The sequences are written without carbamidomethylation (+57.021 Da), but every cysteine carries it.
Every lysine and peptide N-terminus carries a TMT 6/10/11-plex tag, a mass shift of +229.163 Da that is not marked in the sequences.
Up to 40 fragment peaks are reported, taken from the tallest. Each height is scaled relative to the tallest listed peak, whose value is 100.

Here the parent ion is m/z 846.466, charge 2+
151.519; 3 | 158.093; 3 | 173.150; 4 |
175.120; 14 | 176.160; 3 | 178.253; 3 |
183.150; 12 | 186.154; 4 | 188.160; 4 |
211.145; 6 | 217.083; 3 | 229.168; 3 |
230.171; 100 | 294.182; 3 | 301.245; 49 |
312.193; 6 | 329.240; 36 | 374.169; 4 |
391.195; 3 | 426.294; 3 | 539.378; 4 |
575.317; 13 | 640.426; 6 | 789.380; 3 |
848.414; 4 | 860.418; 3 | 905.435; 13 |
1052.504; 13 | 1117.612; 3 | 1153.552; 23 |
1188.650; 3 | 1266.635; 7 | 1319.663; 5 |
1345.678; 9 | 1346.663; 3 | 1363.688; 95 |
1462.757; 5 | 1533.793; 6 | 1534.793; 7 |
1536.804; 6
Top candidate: VPITFGGSEALSER
Posterior probability: 0.99
Calculated mass: 1690.9093 Da
Intensity explained: 88%
Backbone bonds with an ion: 10 of 13
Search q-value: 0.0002
Measured neutral mass: 1690.917 Da
Stretches of unproven order: G7-E9, S12-E13
Assignments: 230.17: intact tag; 1363.69: y13+; 301.25: a1+; 329.24: b1+; 1153.55: y11+; 175.12: y1+; 1052.50: y10+; 575.32: y5+; 905.44: y9+; 183.15: internal PI-CO; 1345.68: y13-H2O+; 1266.64: y12+; 211.15: internal PI; 640.43: b4+; 312.19: internal PIT; 539.38: b3+; 374.17: y3-NH3+; 848.41: y8+; 1346.66: y13-NH3+; 1117.61: b9+; 294.18: internal PIT-H2O; 391.20: y3+; 217.08: internal SE; 158.09: y1-NH3+; 1188.65: b10+; 426.29: b2+

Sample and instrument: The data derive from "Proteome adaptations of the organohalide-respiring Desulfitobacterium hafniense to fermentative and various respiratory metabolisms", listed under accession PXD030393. The material is from Desulfitobacterium hafniense DCB-2. The sample: strain: DCB-2; material: cells; extract: OFF-Gel peptide fraction; fraction: 02. Proteolysis was carried out with trypsin. Instrument: Orbitrap Fusion Lumos, HCD.